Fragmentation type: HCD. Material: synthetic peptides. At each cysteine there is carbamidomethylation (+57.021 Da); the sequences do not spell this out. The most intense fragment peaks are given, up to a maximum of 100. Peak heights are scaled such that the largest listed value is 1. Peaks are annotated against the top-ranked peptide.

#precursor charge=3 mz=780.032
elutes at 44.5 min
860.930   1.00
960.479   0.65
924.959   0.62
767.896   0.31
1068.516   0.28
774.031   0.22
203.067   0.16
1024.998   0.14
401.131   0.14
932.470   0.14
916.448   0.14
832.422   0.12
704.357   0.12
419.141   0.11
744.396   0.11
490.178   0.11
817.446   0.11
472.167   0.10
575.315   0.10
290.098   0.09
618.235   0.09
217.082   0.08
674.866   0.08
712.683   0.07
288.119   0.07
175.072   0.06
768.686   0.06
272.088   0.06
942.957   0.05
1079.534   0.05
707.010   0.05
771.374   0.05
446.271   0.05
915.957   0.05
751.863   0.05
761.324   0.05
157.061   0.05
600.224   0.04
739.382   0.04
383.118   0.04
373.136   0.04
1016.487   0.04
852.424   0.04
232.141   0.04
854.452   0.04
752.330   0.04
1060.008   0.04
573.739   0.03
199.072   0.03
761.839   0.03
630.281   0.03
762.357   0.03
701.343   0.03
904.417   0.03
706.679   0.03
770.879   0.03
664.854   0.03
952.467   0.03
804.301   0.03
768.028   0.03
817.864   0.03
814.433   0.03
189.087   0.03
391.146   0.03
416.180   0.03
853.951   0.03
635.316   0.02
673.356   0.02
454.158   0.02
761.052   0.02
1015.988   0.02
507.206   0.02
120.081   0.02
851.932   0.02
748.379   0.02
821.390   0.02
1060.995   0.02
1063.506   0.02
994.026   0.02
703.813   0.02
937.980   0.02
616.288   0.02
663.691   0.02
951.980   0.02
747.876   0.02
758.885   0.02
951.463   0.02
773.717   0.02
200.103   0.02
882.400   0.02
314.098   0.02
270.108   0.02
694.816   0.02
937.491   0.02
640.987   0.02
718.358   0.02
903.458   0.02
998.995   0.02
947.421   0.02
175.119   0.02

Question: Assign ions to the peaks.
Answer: y1 (175.119), y2 (232.141), y4 (446.271), y5 (575.315), y6 (704.357), y7 (817.446), y8 (932.470), y9 (1079.534), y11++ (674.866), y12++ (739.382), y13++ (767.896), y14++ (832.422), y15++ (860.930), y16++ (924.959), y17++ (960.479), y18++ (1024.998), y19++ (1068.516), y19+++ (712.683), b2 (203.067), b3 (290.098), b4 (419.141), b5 (490.178), b6 (618.235), b8 (804.301), b11++ (573.739), b12++ (630.281), b13++ (703.813), b14++ (761.324), b15++ (817.864), y13-H2O++ (758.885), y15-H2O++ (851.932), y15-NH3++ (852.424), y16-H2O++ (915.957), y16-NH3++ (916.448), y17-H2O++ (951.463), y18-H2O++ (1015.988), y18-NH3++ (1016.487), y19-NH3++ (1060.008), b3-H2O (272.088), b4-H2O (401.131), b5-H2O (472.167), b6-H2O (600.224), a2 (175.072), a4 (391.146), precursor-H2O+++ (774.031), int. SE-CO (189.087), int. SE-H2O (199.072), int. AQ (200.103), int. SE (217.082), int. SEA-H2O (270.108), int. SEA (288.119), int. GEGE (373.136), int. SEAQ (416.180), imm(F) (120.081)

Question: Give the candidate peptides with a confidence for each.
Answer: SDSEAQGEGERLFDLEETLGR (0.99)